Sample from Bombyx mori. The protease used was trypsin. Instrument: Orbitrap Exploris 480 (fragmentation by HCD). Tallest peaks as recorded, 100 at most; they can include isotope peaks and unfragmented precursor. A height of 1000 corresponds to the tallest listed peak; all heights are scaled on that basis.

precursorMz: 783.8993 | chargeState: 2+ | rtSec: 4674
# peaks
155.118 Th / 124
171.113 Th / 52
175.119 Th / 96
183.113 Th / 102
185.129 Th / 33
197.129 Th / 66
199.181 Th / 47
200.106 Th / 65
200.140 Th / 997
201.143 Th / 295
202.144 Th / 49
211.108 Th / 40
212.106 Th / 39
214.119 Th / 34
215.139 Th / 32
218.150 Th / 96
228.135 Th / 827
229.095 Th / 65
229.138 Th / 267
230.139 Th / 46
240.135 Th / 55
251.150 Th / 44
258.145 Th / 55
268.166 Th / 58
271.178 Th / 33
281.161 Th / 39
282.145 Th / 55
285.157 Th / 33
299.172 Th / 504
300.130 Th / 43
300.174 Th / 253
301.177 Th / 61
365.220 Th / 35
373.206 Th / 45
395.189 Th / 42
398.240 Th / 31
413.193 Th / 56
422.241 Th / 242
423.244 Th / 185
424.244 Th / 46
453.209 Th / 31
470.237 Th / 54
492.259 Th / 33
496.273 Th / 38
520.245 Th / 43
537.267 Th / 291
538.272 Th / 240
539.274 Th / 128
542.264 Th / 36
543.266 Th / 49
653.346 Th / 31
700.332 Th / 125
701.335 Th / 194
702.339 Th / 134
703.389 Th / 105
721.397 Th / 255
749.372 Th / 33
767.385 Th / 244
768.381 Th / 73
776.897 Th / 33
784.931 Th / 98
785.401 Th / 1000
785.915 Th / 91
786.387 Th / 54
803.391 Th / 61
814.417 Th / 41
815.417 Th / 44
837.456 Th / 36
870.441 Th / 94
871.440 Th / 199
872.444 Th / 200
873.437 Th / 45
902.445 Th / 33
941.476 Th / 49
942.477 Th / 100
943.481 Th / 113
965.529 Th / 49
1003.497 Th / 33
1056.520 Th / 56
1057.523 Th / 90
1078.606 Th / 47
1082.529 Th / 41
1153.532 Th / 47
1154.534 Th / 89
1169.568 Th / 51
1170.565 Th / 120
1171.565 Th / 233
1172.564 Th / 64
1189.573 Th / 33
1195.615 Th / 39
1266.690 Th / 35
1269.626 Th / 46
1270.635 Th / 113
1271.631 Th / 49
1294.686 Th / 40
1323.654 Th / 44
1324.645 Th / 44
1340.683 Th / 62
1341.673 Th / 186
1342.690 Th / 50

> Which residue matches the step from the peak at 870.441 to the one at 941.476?
A residue mass of 71.037, that of alanine (A), matches the observed gap of 71.035.

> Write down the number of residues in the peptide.
Length: 15 residues.

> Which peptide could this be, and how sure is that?
NIAVNNAGLYN[+0.9840]GFAK (near certain, 99%)

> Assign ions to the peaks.
218.150 [y2], 365.220 [y3], 422.241 [y4], 537.267 [y5], 700.332 [y6], 870.441 [y8], 941.476 [y9], 1169.568 [y11], 228.135 [b2], 299.172 [b3], 398.240 [b4], 520.245 [y5-NH3], 211.108 [b2-NH3], 281.161 [b3-H2O], 282.145 [b3-NH3], 200.140 [a2], 271.178 [a3], 171.113 [AV internal], 185.129 [IA internal], 214.119 [VN internal], 229.095 [NN internal], 285.157 [AVN internal], 300.130 [NNA internal], 201.143 [a2 M+1], 202.144 [a2 M+2], 229.138 [b2 M+1], 230.139 [b2 M+2]

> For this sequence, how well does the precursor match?
By calculation the m/z is 783.8992, which means an error of +0.2 ppm.

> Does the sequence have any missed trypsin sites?
No, none.

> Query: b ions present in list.
b2, b3 and b4.

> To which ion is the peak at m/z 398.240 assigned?
The ion observed at m/z 398.240 is b4. It represents the first 4 residues (NIAV), charge 1+.